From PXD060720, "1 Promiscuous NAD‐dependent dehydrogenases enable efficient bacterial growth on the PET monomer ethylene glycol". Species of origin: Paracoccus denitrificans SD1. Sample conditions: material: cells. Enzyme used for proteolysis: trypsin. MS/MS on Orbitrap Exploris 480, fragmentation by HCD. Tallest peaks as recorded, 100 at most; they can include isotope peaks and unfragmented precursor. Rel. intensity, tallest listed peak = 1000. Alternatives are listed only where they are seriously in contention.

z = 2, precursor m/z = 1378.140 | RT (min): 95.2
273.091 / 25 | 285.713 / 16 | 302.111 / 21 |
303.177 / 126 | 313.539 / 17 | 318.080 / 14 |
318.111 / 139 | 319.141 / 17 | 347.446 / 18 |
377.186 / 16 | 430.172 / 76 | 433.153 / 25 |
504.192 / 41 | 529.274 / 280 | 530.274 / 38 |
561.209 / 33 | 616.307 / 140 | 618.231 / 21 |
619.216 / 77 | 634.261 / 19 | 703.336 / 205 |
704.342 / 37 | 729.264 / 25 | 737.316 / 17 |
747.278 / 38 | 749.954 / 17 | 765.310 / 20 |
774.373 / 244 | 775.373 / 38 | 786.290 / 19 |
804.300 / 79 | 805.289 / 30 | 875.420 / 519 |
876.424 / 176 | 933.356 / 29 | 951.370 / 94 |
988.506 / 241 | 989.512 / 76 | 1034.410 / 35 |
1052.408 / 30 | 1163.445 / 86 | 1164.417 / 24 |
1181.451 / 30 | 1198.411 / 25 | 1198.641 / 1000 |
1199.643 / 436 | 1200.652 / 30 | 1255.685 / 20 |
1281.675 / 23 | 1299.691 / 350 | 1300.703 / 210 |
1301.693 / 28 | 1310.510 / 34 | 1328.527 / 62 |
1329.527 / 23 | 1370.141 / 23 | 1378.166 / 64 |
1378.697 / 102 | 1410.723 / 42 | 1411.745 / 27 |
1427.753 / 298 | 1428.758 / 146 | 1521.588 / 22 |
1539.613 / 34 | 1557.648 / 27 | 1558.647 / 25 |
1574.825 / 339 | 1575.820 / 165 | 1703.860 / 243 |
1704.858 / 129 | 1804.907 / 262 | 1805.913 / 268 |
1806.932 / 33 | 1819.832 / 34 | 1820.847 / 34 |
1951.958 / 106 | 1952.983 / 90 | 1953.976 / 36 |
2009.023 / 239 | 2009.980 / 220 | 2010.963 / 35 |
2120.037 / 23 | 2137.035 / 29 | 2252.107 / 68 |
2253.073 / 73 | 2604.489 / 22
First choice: DAMWDQGFTEFQTPIITASSPEGAR [99%]
Elemental formula: C121H179N31O41S | Calculated monoisotopic mass: 2754.2595 Da | Backbone bonds with an ion: 18 of 24 | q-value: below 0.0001 | Species: Paracoccus denitrificans
Fragment ions:
| m/z | ion |
|---|---|
| 302.111 | WD internal |
| 303.177 | y3 |
| 318.111 | b3 |
| 430.172 | WDQ internal |
| 433.153 | MWD internal |
| 504.192 | b4 |
| 529.274 | y5 |
| 530.274 | y5 M+1 |
| 561.209 | MWDQ internal |
| 616.307 | y6 |
| 619.216 | b5 |
| 703.336 | y7 |
| 704.342 | y7 M+1 |
| 729.264 | b6-H2O |
| 747.278 | b6 |
| 774.373 | y8 |
| 775.373 | y8 M+1 |
| 786.290 | b7-H2O |
| 804.300 | b7 |
| 875.420 | y9 |
| 876.424 | y9 M+1 |
| 933.356 | b8-H2O |
| 951.370 | b8 |
| 988.506 | y10 |
| 989.512 | y10 M+1 |
| 1034.410 | b9-H2O |
| 1052.408 | b9 |
| 1163.445 | b10-H2O |
| 1164.417 | b10-NH3 |
| 1181.451 | b10 |
| 1198.641 | y12 |
| 1199.643 | y12 M+1 |
| 1200.652 | y12 M+2 |
| 1281.675 | y13-H2O |
| 1299.691 | y13 |
| 1300.703 | y13 M+1 |
| 1310.510 | b11-H2O |
| 1328.527 | b11 |
| 1329.527 | b11 M+1 |
| 1410.723 | y14-NH3 |
| 1427.753 | y14 |
| 1428.758 | y14 M+1 |
| 1539.613 | b13-H2O |
| 1557.648 | b13 |
| 1558.647 | b13 M+1 |
| 1574.825 | y15 |
| 1575.820 | y15 M+1 |
| 1703.860 | y16 |
| 1704.858 | y16 M+1 |
| 1804.907 | y17 |
| 1805.913 | y17 M+1 |
| 1951.958 | y18 |
| 2009.023 | y19 |
| 2120.037 | y20-NH3 |
| 2137.035 | y20 |
| 2252.107 | y21 |